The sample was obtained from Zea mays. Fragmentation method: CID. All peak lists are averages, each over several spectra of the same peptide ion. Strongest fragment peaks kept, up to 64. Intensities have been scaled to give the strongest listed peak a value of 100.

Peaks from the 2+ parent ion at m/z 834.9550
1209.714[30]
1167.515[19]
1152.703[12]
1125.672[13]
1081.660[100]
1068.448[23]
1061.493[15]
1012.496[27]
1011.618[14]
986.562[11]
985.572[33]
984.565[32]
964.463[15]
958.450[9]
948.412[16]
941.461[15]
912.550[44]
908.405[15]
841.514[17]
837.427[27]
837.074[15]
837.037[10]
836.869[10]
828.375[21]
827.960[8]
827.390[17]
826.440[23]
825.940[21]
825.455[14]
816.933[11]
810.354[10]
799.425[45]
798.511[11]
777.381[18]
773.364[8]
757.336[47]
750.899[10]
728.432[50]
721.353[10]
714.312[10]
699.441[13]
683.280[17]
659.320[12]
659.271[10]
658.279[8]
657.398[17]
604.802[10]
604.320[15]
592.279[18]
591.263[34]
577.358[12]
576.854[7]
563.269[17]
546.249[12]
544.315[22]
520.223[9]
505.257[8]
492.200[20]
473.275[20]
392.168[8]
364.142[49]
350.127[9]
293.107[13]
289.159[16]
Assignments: y3 +GGR (289.159), y5 +AI (473.275), y6 +A (544.315), y7 +L (657.398), y8 +A (728.432), y9 +L (841.514), y10 +A (912.550), y11 +V (1011.618), y12 +N (1125.672), y17 2+ (750.899), y18 2+ +P (799.425), b8 (658.279), b9 +V (757.336), b10 +A (828.375), b11 +L (941.461), b12 +A (1012.496), b10-H2O (810.354), precursor-H2O 2+ (825.940), precursor-NH3 2+ (826.440)
Top hit: APGGSSSNVALALAAIGGR
Assignment confidence: 99%
PTMs: none
Chemical formula: C70H121N23O24
Calculated mass: 1667.8955 Da
Bonds covered: 11 of 18
Residues the ladder does not order: G3-S7, A15-I16, G17-R19